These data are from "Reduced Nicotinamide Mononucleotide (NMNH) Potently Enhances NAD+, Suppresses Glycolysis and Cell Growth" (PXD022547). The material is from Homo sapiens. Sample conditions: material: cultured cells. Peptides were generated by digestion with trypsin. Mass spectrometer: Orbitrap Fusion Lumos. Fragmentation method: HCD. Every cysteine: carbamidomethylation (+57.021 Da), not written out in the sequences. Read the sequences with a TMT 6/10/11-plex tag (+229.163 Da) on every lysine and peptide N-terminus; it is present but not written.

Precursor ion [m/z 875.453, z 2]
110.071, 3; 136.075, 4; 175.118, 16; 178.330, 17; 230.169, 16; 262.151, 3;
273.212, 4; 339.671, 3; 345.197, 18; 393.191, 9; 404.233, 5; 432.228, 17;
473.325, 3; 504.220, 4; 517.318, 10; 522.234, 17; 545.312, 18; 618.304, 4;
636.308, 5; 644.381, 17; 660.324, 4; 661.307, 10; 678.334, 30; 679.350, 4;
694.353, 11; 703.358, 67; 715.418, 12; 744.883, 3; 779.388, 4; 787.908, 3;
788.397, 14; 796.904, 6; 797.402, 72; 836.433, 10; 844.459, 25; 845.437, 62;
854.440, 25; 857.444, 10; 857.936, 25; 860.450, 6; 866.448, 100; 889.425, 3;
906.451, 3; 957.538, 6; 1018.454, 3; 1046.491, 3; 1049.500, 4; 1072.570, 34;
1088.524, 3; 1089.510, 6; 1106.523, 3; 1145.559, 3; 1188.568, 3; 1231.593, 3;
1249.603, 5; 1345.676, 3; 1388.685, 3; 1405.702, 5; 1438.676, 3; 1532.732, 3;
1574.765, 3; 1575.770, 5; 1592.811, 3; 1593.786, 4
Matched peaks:
y1+ +R: 175.118
y2+ +S: 262.151
y3+ +M: 393.191
y4+ +E: 522.234
y5+ +R: 678.334
y7+ +LD: 906.451
y9+ +AE: 1106.523
y12+ +SIV: 1405.702
y12++: 703.358
b1+ +D: 345.197
b2+ +S: 432.228
b3+ +I: 545.312
b4+ +V: 644.381
b5+ +A: 715.418
b6+ +E: 844.459
b7+ +L: 957.538
b8+ +D: 1072.570
b11++ +REM: 744.883
b12++ +S: 788.397
y4-H2O+: 504.220
y5-H2O+: 660.324
y5-NH3+: 661.307
y7-NH3+: 889.425
y8-NH3+: 1018.454
y10-NH3+: 1188.568
y12-NH3+: 1388.685
y12-H2O++: 694.353
b12-H2O++: 779.388
a2+: 404.233
a3+: 517.318
precursor-H2O++: 866.448
tag ion: 230.169
First choice: DSIVAELDREMSR 99%
Molecular formula: C69[13C]4H125N20[15N]O26S | Calculated mass: 1748.8930 Da | Intensity explained: 61% | Cleavages seen: 12 of 12 | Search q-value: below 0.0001 | Observed mass: 1748.891 Da | Stretches of unproven order: none